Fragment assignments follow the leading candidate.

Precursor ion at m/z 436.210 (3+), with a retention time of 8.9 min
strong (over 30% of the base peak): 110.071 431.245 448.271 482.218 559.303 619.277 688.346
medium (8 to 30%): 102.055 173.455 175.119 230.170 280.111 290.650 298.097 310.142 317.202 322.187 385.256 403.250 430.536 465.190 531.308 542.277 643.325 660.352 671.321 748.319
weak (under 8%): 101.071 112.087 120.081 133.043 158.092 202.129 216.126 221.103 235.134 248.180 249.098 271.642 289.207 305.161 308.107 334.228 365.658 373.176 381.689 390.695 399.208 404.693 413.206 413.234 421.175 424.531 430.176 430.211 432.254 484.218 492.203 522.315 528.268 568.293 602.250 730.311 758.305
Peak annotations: 101.07 = imm Q, 102.06 = imm E, 110.07 = imm H, 112.09 = imm R-NH3, 120.08 = imm F, 133.04 = imm C(cam), 158.09 = y1-NH3, 175.12 = y1, 230.17 = intact tag, 280.11 = int C[Carbamidomethyl]F-CO, 289.21 = a1, 298.10 = int HC[Carbamidomethyl], 305.16 = y2-NH3, 308.11 = int C[Carbamidomethyl]F, 310.14 = y4^2+, 317.20 = b1, 322.19 = y2, 365.66 = y5-H2O^2+, 403.25 = a2, 404.69 = b5-NH3^2+, 413.21 = b5^2+, 413.23 = b2-H2O, 430.18 = y6-NH3^2+, 430.21 = p-H2O^3+, 430.54 = p-NH3^3+, 431.25 = b2, 465.19 = y3-NH3, 482.22 = y3, 484.22 = b6-H2O^2+, 531.31 = a3, 542.28 = b3-NH3, 559.30 = b3, 602.25 = y4-NH3, 619.28 = y4, 660.35 = a4, 671.32 = b4-NH3, 688.35 = b4, 730.31 = y5-H2O, 748.32 = y5
Matches:
  [TMT6plex]-SNQEHC[Carbamidomethyl]FR | near certain, 99%
Mods: a TMT 6/10/11-plex tag on the N-terminus and carbamidomethylation on C6
Molecular formula: C51[13C]4H84N17[15N]O17S
Calculated monoisotopic mass: 1305.6087 Da
Bonds covered: 7 of 7
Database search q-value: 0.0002
Neutral mass: 1305.608 Da
Residues whose order the peaks leave open: none

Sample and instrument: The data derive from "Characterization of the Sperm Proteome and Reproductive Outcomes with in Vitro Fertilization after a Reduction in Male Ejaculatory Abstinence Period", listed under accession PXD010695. This one is from Homo sapiens. Conditions of this sample: material: sperm from semen; clinical group: normal. Cleaved with trypsin. Acquisition details: instrument Orbitrap Fusion, fragmentation HCD.